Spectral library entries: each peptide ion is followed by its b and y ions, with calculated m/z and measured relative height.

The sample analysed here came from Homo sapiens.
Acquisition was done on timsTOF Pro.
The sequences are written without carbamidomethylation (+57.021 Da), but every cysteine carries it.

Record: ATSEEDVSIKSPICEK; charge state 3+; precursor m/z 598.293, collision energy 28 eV
- 431.229, 0.48 [y_7++]
- 646.323, 0.43 [y_5]
- 702.856, 0.79 [y_12++]
- 767.377, 0.45 [y_13++]
- 810.893, 1.00 [y_14++]
- 861.417, 0.60 [y_15++]
- 861.450, 0.48 [y_7]

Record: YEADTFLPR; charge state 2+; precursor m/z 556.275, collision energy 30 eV
- 272.172, 0.19 [y_2]
- 293.113, 0.19 [b_2]
- 364.150, 0.24 [b_3]
- 385.256, 0.10 [y_3]
- 479.177, 0.15 [b_4]
- 532.324, 0.55 [y_4]
- 633.372, 0.28 [y_5]
- 727.293, 0.13 [b_6]
- 748.399, 0.43 [y_6]
- 819.436, 1.00 [y_7]
- 948.479, 0.43 [y_8]

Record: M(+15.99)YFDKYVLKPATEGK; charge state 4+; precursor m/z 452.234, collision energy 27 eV
- 204.134, 0.53 [y_2]
- 365.708, 0.61 [y_7++]
- 434.225, 0.40 [y_4]
- 458.174, 0.33 [b_3]
- 505.262, 0.20 [y_5]
- 573.201, 0.31 [b_4]
- 602.314, 1.00 [y_6]
- 651.334, 0.04 [b_10++]
- 730.409, 0.26 [y_7]
- 843.493, 0.47 [y_8]

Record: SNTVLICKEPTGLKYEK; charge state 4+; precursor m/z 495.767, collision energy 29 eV
- 276.155, 0.64 [y_2]
- 439.219, 0.58 [y_3]
- 515.282, 1.00 [b_5]
- 567.314, 0.82 [y_4]
- 676.848, 0.73 [y_11++]
- 680.398, 0.55 [y_5]
- 838.467, 0.55 [y_7]
- 935.520, 0.73 [y_8]
- 1192.657, 0.50 [y_10]

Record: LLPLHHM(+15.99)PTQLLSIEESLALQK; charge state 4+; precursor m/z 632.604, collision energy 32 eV
- 275.171, 0.51 [y_2]
- 388.255, 0.38 [y_3]
- 437.312, 0.65 [b_4]
- 459.293, 1.00 [y_4]
- 478.263, 0.05 [b_8++]
- 528.787, 0.42 [b_9++]
- 572.377, 0.44 [y_5]
- 574.371, 0.40 [b_5]
- 592.816, 0.66 [b_10++]
- 649.358, 0.27 [b_11++]
- 659.409, 0.45 [y_6]
- 705.900, 0.53 [b_12++]
- 749.416, 0.29 [b_13++]
- 788.451, 0.55 [y_7]
- 805.958, 0.44 [b_14++]
- 858.465, 0.53 [b_7]
- 870.479, 0.24 [b_15++]
- 917.494, 0.46 [y_8]
- 1030.578, 0.25 [y_9]
- 1117.610, 0.27 [y_10]
- 1343.778, 0.38 [y_12]

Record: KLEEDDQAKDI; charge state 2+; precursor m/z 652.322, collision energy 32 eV
- 242.186, 0.43 [b_2]
- 247.129, 0.46 [y_2]
- 375.224, 1.00 [y_3]
- 446.261, 0.19 [y_4]
- 500.271, 0.22 [b_4]
- 574.320, 0.40 [y_5]
- 615.298, 0.21 [b_5]
- 689.346, 0.15 [y_6]
- 730.325, 0.50 [b_6]
- 858.384, 0.48 [b_7]
- 929.421, 0.26 [b_8]
- 933.416, 0.30 [y_8]
- 1062.459, 0.19 [y_9]
- 1175.543, 0.05 [y_10]

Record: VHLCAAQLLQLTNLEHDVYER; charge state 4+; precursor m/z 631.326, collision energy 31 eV
- 255.628, 0.44 [b_4++]
- 390.695, 1.00 [b_7++]
- 467.225, 0.31 [y_3]
- 474.215, 0.50 [y_7++]
- 510.249, 0.32 [b_4]
- 530.757, 0.20 [y_8++]
- 566.293, 0.40 [y_4]
- 581.286, 0.58 [b_5]
- 587.778, 0.49 [y_9++]
- 638.302, 0.29 [y_10++]
- 652.324, 0.53 [b_6]
- 681.320, 0.31 [y_5]
- 694.844, 0.49 [y_11++]
- 758.873, 0.10 [y_12++]
- 780.382, 0.18 [b_7]
- 815.415, 0.18 [y_13++]
- 818.379, 0.23 [y_6]
- 947.422, 0.33 [y_7]
- 1174.549, 0.35 [y_9]
- 1275.596, 0.11 [y_10]

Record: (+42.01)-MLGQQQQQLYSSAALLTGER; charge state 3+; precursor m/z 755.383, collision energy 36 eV
- 361.183, 0.37 [y_3]
- 575.315, 0.40 [y_5]
- 688.399, 0.48 [y_6]
- 759.436, 0.37 [y_7]
- 830.473, 0.27 [y_8]
- 917.505, 1.00 [y_9]
- 1097.541, 0.41 [b_9]

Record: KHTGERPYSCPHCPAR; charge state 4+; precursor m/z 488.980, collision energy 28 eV
- 266.161, 0.94 [b_2]
- 343.209, 0.60 [y_3]
- 369.179, 0.59 [y_6++]
- 503.239, 0.71 [y_4]
- 608.780, 1.00 [b_10++]
- 640.298, 0.73 [y_5]
- 725.836, 0.59 [b_12++]
- 737.351, 0.54 [y_6]
- 793.851, 0.50 [y_13++]
- 844.375, 0.76 [y_14++]
- 897.382, 0.35 [y_7]

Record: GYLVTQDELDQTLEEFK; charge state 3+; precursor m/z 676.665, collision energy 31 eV
- 294.181, 0.75 [y_2]
- 333.179, 0.79 [y_5++]
- 334.176, 0.61 [b_3]
- 423.224, 0.46 [y_3]
- 433.245, 0.66 [b_4]
- 447.732, 0.32 [y_7++]
- 534.292, 0.55 [b_5]
- 552.266, 0.58 [y_4]
- 626.309, 0.70 [y_10++]
- 662.351, 0.61 [b_6]
- 665.350, 0.57 [y_5]
- 766.398, 1.00 [y_6]
- 777.378, 0.29 [b_7]
- 847.910, 0.91 [y_14++]
- 894.457, 0.38 [y_7]
- 904.452, 0.55 [y_15++]
- 906.420, 0.57 [b_8]
- 1009.484, 0.46 [y_8]
- 1122.568, 0.66 [y_9]
- 1366.637, 0.37 [y_11]